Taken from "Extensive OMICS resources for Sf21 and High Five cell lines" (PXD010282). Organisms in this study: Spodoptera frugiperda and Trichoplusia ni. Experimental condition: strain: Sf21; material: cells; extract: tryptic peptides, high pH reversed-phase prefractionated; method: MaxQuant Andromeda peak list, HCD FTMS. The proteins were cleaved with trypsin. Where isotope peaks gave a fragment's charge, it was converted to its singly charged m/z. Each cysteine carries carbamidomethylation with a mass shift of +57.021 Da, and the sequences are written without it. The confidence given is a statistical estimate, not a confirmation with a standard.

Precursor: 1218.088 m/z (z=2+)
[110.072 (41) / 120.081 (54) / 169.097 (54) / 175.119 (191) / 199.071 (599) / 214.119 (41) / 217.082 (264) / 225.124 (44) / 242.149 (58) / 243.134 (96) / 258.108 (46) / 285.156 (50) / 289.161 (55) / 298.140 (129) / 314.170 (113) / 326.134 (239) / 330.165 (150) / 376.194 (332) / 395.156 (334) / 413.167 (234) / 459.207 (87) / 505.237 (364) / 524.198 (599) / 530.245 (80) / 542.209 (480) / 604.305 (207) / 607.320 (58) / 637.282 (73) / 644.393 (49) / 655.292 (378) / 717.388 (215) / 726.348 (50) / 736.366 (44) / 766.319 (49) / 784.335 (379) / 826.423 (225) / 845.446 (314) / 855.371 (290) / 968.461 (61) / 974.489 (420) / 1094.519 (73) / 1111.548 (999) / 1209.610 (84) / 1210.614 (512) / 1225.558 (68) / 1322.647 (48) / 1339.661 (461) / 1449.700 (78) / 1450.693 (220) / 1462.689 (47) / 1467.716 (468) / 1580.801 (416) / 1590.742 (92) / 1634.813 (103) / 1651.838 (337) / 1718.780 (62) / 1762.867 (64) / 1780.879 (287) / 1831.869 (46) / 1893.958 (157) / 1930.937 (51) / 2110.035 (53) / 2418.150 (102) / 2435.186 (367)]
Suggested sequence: (-17.03)-QDVSELEALQEVHEQLVESNR
How sure: near certain
Could also be: none
Modified residues: cyclisation to pyroglutamate on the N-terminus | Matched intensity: 90% | Bond coverage: 18 of 20 | Residues whose order the peaks leave open: Q1-V3
Peak assignments: 175.119 y1, 289.161 y2, 376.194 y3, 505.237 y4, 604.305 y5, 717.388 y6, 845.446 y7, 974.489 y8, 1111.548 y9, 1210.614 y10, 1339.661 y11, 1467.716 y12, 1580.801 y13, 1651.838 y14, 826.423 y14^2, 1780.879 y15, 1893.958 y16, 2110.035 y18, 326.134 b3, 413.167 b4, 542.209 b5, 655.292 b6, 784.335 b7, 855.371 b8, 968.461 b9, 1225.558 b11, 1718.780 b15, 1831.869 b16, 1930.937 b17, 1094.519 y9-17, 1449.700 y12-18, 1450.693 y12-17, 1634.813 y14-17, 1762.867 y15-18, 395.156 b4-18, 524.198 b5-18, 637.282 b6-18, 766.319 b7-18, 199.071 a2, 298.140 a3, 217.082 int. SE, 225.124 int. EL-18, 242.149 int. LQ, 243.134 int. EL, 258.108 int. QE, 314.170 int. LEA, 330.165 int. SEL, 459.207 int. SELE, 110.072 immonium H